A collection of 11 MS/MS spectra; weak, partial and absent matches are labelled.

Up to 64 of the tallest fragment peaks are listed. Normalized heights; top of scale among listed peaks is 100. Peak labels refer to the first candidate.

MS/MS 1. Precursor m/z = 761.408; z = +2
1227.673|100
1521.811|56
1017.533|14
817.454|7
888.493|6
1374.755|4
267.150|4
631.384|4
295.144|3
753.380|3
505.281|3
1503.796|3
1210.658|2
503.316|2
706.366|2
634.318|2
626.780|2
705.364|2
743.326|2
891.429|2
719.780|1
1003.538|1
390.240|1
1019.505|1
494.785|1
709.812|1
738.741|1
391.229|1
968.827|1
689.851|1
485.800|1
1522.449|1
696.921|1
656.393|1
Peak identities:
ion	m/z
a2	267.150
b2	295.144
y3	390.240
y4	503.316
b4	505.281
y5	631.384
b5	634.318
b6	705.364
y6	817.454
y7	888.493
b7	891.429
y8	1017.533
b8	1019.505
y10-NH3	1210.658
y10	1227.673
y11	1374.755
precursor	1521.811
Top candidate: FFPLEAWQIGK[+58.0055]K
Chance of being right: 65%
Alternatives: FFPLEAWQIGKK[+58.0055] [5%]
Same sequence; the site is what is uncertain.

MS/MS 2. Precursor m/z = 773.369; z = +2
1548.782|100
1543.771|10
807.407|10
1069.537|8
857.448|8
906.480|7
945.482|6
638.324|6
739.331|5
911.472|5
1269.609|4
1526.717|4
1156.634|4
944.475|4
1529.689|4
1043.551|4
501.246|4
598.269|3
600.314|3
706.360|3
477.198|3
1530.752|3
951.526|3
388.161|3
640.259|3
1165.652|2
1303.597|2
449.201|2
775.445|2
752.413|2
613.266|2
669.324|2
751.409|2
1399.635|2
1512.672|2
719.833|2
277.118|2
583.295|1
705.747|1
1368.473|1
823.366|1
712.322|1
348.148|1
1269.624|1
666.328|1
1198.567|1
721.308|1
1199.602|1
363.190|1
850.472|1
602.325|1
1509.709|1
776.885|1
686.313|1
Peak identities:
ion	m/z
b2	277.118
y3	363.190
a4	449.201
b4	477.198
b5	640.259
y5	706.360
b6-H2O	721.308
b6	739.331
y6	807.407
y7	906.480
y8	1069.537
y9	1198.567
y10	1269.624
b11	1399.635
Top candidate: FEAEYVTEK[+86.0368]SEK
Chance of being right: 85%
Molecular formula: C69H104N14O26
Calculated monoisotopic mass: 1544.7246 Da
Matched intensity: 19%

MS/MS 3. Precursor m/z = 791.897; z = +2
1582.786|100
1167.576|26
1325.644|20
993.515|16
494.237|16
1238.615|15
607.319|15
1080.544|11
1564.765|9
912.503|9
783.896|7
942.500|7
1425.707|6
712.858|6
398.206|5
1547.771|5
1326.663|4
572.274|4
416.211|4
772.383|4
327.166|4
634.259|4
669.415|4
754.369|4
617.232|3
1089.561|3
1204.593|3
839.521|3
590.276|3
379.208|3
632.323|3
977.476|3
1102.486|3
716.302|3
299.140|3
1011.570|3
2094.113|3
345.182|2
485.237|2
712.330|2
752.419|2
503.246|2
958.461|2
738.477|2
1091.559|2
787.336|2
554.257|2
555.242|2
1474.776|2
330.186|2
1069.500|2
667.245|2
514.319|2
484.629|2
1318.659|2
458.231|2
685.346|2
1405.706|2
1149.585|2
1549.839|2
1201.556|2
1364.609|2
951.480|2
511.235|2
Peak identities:
ion	m/z
b4-H2O	327.166
b4	345.182
y3	379.208
b5-H2O	398.206
b5	416.211
b6-H2O	485.237
y4	494.237
b6	503.246
b7-H2O	572.274
b7	590.276
y5	607.319
y12++	712.858
b8-H2O	772.383
b9-H2O	958.461
y7	993.515
y8	1080.544
b10	1089.561
y9-H2O	1149.585
y9	1167.576
b11	1204.593
y10	1238.615
y11	1325.644
precursor	1582.786
Top candidate: SAVSASSK[+72.0211]WLDGFR
Chance of being right: 90%
Molecular formula: C70H107N19O23
Calculated monoisotopic mass: 1581.7787 Da
Matched intensity: 68%

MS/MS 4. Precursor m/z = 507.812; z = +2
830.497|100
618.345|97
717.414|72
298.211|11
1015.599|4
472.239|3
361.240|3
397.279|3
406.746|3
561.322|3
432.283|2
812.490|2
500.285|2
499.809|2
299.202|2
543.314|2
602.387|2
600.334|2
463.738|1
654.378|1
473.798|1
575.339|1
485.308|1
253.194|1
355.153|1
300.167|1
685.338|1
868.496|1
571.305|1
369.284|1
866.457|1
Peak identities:
ion	m/z
b3	298.211
y2	361.240
a4	369.284
b4	397.279
y7-H2O++	406.746
y3	432.283
GEAK[+86.0368] internal	472.239
y4-H2O	543.314
y4	561.322
y5-H2O	600.334
y5	618.345
b7	654.378
y6	717.414
y7-H2O	812.490
y7	830.497
Top candidate: AILVGEAK[+86.0368]K
Chance of being right: 90%
Molecular formula: C46H83N11O14
Calculated monoisotopic mass: 1013.6121 Da
Matched intensity: 93%
Specificity: one end was not made by the enzyme

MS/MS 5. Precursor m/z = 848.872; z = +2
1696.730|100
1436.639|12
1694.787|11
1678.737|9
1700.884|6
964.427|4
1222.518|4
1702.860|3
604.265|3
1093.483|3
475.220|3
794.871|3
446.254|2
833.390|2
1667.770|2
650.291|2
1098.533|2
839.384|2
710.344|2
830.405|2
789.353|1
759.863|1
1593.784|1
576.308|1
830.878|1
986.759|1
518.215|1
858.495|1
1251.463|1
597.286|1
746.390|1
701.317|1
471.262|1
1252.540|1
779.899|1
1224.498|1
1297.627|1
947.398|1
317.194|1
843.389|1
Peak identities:
ion	m/z
y4	446.254
b3	475.220
b4	604.265
y7	833.390
y8-NH3	947.398
y8	964.427
y9	1093.483
y10	1222.518
b9	1251.463
y11	1436.639
precursor	1696.730
Top candidate: MEK[+86.0368]EEMEEELGEK
Chance of being right: 90%
Molecular formula: C69H113N15O30S2
Calculated monoisotopic mass: 1695.7219 Da
Matched intensity: 69%

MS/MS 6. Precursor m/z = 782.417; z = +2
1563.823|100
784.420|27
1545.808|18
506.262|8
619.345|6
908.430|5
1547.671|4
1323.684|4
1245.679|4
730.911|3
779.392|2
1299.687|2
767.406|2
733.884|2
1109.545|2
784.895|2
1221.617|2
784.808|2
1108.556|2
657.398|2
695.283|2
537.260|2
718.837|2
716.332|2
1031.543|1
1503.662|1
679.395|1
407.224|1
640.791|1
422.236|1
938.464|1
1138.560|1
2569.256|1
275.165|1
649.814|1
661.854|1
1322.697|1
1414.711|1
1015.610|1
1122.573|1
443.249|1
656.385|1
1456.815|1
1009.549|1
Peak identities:
ion	m/z
y2	275.165
y3	422.236
y4	537.260
b5	656.385
y10++	661.854
y6	779.392
y7	908.430
b8-H2O	1009.549
y8	1108.556
y9	1221.617
y10	1322.697
precursor	1563.823
Top candidate: LQTLK[+72.0211]EELDFQK
Chance of being right: 40%

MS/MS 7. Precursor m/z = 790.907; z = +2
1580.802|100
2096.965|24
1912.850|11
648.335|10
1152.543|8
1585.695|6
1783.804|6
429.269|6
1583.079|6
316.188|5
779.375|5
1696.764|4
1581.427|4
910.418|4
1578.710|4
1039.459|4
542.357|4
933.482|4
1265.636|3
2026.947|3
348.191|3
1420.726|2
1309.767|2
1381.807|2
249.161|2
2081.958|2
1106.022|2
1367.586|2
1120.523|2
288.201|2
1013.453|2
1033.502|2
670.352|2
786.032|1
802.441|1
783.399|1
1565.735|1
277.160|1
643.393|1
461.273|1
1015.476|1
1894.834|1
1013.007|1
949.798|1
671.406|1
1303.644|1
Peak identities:
ion	m/z
b2	316.188
b3	429.269
b4	542.357
y5	648.335
b5	671.406
y6	779.375
b6	802.441
y7	910.418
b7	933.482
y8	1039.459
y9	1152.543
y10	1265.636
precursor	1580.802
Top candidate: TK[+86.0368]IIEMMPEFQK
Chance of being right: 90%
Molecular formula: C71H117N15O21S2
Calculated monoisotopic mass: 1579.7990 Da
Matched intensity: 59%

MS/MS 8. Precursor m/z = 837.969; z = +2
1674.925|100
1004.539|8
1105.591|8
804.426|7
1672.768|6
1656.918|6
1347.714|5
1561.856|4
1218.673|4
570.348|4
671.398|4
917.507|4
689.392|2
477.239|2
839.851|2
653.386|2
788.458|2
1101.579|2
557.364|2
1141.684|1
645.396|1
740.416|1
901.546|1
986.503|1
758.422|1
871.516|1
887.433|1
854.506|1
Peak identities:
ion	m/z
y5	557.364
b4	570.348
b5-H2O	653.386
b5	671.398
b6-H2O	740.416
b6	758.422
y7	804.426
b7	871.516
y8	917.507
y9	1004.539
y10	1105.591
y11	1218.673
y12	1347.714
y13	1561.856
precursor	1674.925
Top candidate: IK[+86.0368]ELTSIC[+57.0215]SPIISK
Chance of being right: 90%
Molecular formula: C74H131N17O24S
Calculated monoisotopic mass: 1673.9274 Da
Matched intensity: 84%

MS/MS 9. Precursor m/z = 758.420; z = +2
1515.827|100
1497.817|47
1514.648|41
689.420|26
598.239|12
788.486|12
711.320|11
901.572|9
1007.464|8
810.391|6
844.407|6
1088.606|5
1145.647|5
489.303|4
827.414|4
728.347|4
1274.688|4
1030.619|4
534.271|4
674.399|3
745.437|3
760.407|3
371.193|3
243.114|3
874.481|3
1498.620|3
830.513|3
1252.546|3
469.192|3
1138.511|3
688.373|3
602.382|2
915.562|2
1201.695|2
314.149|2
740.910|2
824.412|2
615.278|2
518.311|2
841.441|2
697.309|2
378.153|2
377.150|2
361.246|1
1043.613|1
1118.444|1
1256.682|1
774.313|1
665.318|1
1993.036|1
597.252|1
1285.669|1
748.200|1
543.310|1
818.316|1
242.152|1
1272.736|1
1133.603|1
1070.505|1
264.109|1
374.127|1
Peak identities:
ion	m/z
b2	242.152
y2	361.246
b3	371.193
b4-NH3	469.192
y3	489.303
b5-H2O	597.252
b5-NH3	598.239
y4	602.382
y5	689.420
b6-NH3	711.320
b6	728.347
y6	788.486
b7-NH3	810.391
b7	827.414
y7	901.572
y8	1030.619
y9	1145.647
y10-H2O	1256.682
y10	1274.688
precursor	1515.827
Top candidate: QLEDELVSLQK[+86.0368]K
Chance of being right: 90%
Molecular formula: C66H114N16O24
Calculated monoisotopic mass: 1514.8192 Da
Matched intensity: 55%

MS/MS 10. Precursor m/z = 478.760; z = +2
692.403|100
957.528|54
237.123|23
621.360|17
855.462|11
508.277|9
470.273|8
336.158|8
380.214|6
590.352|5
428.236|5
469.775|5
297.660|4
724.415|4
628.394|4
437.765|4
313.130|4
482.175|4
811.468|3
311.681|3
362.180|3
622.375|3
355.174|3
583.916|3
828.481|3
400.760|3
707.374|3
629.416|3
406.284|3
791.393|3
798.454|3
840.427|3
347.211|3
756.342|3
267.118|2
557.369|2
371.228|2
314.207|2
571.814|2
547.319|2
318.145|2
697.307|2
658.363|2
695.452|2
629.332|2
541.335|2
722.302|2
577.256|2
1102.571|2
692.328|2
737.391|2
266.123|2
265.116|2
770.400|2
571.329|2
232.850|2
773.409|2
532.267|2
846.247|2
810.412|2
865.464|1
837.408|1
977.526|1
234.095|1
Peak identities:
ion	m/z
a2	237.123
b2	265.116
b3-H2O	318.145
b3	336.158
y6++	428.236
y3	508.277
y4-CH4SO	557.369
y4	621.360
y5	692.403
b6	810.412
y6	855.462
Top candidate: TYALM[+15.9949]K[+86.0368]K
Chance of being right: 80%
Alternatives: TYALM[+15.9949]KK[+86.0368] [10%]
Same sequence; the site is what is uncertain.

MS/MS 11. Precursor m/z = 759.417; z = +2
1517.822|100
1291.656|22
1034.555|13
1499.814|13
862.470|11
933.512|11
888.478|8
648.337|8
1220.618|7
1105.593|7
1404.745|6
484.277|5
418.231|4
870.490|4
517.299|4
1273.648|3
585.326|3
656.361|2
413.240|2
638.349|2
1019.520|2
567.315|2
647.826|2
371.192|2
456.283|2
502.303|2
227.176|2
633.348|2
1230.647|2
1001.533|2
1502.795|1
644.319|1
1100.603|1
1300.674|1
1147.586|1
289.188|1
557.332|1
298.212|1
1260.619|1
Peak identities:
ion	m/z
b2	227.176
y3	289.188
b3	298.212
LADA internal	371.192
b4	413.240
y4	418.231
a5	456.283
b5	484.277
y5	517.299
a6	557.332
b6-H2O	567.315
b6	585.326
b7-H2O	638.349
y6	648.337
b7	656.361
y7	862.470
b8	870.490
y8	933.512
b9	1001.533
y9	1034.555
b10	1100.603
y10	1105.593
y11	1220.618
y12-H2O	1273.648
y12	1291.656
b12	1300.674
y13	1404.745
precursor	1517.822
Top candidate: ILADATAK[+86.0368]MVEAAK
Chance of being right: 90%
Molecular formula: C66H116N16O22S
Calculated monoisotopic mass: 1516.8171 Da
Matched intensity: 87%

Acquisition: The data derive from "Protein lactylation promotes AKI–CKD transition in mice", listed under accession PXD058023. The sample was sourced from Mus musculus. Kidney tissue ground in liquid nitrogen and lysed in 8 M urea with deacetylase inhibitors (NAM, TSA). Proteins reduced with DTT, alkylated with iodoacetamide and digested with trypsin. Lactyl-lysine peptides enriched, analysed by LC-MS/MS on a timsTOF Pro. Proteins were digested with trypsin. Recorded on timsTOF Pro. Processing: isotope clusters collapsed and converted to charge 1; other peaks left as measured.